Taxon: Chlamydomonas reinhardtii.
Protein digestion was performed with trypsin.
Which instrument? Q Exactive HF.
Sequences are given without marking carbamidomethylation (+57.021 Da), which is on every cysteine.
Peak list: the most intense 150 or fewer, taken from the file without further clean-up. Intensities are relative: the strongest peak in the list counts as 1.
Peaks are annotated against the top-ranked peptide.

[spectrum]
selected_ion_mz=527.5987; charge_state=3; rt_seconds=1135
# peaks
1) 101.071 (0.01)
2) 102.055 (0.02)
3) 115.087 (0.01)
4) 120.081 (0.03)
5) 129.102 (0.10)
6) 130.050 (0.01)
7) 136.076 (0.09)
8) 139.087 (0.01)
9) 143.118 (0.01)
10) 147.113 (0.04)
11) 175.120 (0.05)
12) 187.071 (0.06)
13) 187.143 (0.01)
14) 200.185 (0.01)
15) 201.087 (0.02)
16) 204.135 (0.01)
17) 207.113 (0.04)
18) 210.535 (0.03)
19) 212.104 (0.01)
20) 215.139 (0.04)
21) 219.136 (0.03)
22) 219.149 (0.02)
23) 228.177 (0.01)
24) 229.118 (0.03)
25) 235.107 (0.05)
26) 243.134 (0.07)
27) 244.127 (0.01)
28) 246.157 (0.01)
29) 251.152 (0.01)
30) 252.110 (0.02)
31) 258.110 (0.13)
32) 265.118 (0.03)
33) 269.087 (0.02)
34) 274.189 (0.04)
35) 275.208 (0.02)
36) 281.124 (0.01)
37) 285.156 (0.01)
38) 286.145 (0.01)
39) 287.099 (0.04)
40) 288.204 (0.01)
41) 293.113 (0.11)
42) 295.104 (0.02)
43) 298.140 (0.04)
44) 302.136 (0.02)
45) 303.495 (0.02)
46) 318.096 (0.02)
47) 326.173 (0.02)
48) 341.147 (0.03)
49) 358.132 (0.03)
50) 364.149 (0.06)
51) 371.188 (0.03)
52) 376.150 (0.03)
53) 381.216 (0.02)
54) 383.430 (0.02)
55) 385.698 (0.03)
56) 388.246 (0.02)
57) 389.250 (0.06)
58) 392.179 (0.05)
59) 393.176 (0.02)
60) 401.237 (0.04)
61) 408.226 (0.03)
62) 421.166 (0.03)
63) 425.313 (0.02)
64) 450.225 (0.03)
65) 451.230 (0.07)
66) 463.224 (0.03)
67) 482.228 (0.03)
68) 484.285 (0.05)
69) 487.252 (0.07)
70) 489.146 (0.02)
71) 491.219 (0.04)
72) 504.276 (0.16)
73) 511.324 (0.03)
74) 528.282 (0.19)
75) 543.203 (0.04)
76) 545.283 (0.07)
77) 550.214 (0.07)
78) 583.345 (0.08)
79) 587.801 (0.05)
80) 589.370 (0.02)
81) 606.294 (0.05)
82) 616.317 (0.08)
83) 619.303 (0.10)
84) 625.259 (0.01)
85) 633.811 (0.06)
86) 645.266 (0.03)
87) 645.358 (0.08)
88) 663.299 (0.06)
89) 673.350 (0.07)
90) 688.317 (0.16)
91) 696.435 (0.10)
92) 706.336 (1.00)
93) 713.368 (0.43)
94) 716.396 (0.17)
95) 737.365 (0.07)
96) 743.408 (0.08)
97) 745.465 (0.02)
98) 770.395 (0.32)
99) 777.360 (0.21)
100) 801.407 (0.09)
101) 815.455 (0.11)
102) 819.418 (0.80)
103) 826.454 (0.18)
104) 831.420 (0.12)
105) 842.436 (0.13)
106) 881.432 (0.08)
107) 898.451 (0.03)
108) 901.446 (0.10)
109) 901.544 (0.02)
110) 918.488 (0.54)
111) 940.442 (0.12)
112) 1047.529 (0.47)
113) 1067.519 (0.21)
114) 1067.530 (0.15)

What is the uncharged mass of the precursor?
1579.774 Da, where the mass equals 3 times (m/z − 1.00728).

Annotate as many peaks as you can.
ion	m/z
y1	147.113
y2	275.208
y3	389.250
y4	504.276
y5	619.303
y6	706.336
y7	819.418
y8	918.488
y9	1047.529
b4	371.188
b6	663.299
y1-H2O	129.102
y4-NH3	487.252
y4-NH3++	244.127
y7-H2O	801.407
y8-NH3++	451.230
a2	143.118
int. GE	187.071
int. EA	201.087
int. AY-CO	207.113
int. EV	229.118
int. AY	235.107
int. GEA	258.110
int. YE-CO	265.118
int. YE	293.113
int. EAY	364.149
int. YEV	392.179
immonium E	102.055
immonium Y	136.076

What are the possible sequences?
IGEAYEVLSDDNKK
Match confidence: firm, 99%

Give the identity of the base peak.
That's y6 at m/z 706.336, in other words the last 6 residues (SDDNKK), charge 1+.